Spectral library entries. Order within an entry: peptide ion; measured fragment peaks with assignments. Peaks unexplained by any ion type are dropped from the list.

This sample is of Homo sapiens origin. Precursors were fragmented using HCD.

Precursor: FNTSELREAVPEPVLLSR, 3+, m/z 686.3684
120.081 592 Imm-F
169.133 150 int VP-CO
173.128 38 int LS-CO
175.118 104 y1
197.128 147 int VP
199.107 304 int PE-CO
201.123 31 int LS
227.102 321 int PE
234.125 40 a2
245.092 87 b2-NH3
245.124 29 y2-NH3
262.118 191 b2
262.150 54 y2
310.211 57 int PVL
342.723 231 y6^2
375.235 77 y3
447.257 56 y8-NH3^2
455.771 60 y8^2
488.318 243 y4
515.749 50 b9-H2O^2
516.250 61 b9-H2O^2 iso1
524.755 32 b9^2
587.389 83 y5
667.414 29 y6-NH3
684.438 999 y6
739.932 63 y13^2
813.487 74 y7
847.977 83 y15^2
910.532 674 y8
955.518 57 y17^2
977.468 40 b8
1020.511 65 a9
1031.475 39 b9-NH3
1048.504 183 b9
1119.576 176 a10
1147.569 203 b10
Confidence: secure

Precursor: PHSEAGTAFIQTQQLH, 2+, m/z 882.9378
156.077 481 y1
207.124 126 a2
225.098 66 int HS
230.113 56 int QT
235.119 999 b2
242.149 34 int IQ
251.150 32 y2-H2O
269.160 133 y2
322.151 63 b3
354.141 29 int HSE
358.171 73 int QTQ
379.208 33 y3-H2O
380.191 51 y3-NH3
397.221 50 y3
433.183 46 b4-H2O
451.194 80 b4
471.256 35 int IQTQ
486.230 28 int QTQQ
494.235 32 a5
504.218 43 b5-H2O
507.268 32 y4-H2O
508.253 54 y4-NH3
522.229 75 b5
525.279 40 y4
579.250 40 b6
626.326 126 y5
662.287 44 b7-H2O
680.296 44 b7
733.325 56 b8-H2O
736.374 44 y6-H2O
737.359 75 y6-NH3
751.335 88 b8
754.383 82 y6
825.409 33 y15-H2O^2
834.410 66 y15^2
867.471 64 y7
873.928 35 parent-H2O^2
874.430 64 parent-NH3^2
880.392 52 b9-H2O
898.404 110 b9
1011.488 108 b10
1014.535 90 y8
1085.574 61 y9
1139.544 70 b11
1243.638 90 y11
1314.681 59 y12
1368.666 32 b13
1443.708 29 y13
1496.705 53 b14
1512.752 46 y14-H2O
1513.745 52 y14-H2O iso1
1530.754 162 y14
1609.789 44 b15
Confidence: secure